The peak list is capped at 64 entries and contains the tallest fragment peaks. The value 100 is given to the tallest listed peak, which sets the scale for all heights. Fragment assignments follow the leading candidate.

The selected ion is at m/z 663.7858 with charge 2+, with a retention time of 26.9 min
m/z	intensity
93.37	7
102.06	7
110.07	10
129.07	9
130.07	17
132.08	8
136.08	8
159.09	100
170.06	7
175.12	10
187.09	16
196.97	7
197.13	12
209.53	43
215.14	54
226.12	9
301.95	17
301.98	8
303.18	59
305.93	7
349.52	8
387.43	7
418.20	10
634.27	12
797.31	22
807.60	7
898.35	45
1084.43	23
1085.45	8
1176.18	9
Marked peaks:
y1 +R	175.12
y2 +Q	303.18
y3 +D	418.20
y5 +TD	634.27
y6 +M[Dioxidation]	797.31
y7 +T	898.35
y8 +W	1084.43
a1	102.06
a2	215.14
Imm-W	159.09
Candidate: EIWTM[Dioxidation]TDDQR
Reliability: strong, 90%
Not ruled out: none
Molecular formula: C54H83N15O22S
Bonds covered: 7 of 9
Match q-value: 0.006
Protein's organism: Hordeum vulgare
Precursor neutral mass: 1325.557 Da
Stretches of unproven order: E1-I2, T6-D7

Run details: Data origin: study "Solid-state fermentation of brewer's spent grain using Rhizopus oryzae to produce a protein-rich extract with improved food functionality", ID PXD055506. The study's record names Hordeum vulgare and Rhizopus arrhizus. Brewer's spent grain, a brewing side stream, was fermented in solid state with the edible fungus Rhizopus oryzae to make a protein-rich extract for food use. Proteomics characterised the protein composition of raw and fermented spent grain and of protein extracts made from fermented and non-fermented grain, including different fermentation times. Sample conditions: treatment: solid-state fermentation with Rhizopus oryzae. Proteolysis was carried out with trypsin. Data were collected with HCD fragmentation on Q Exactive HF.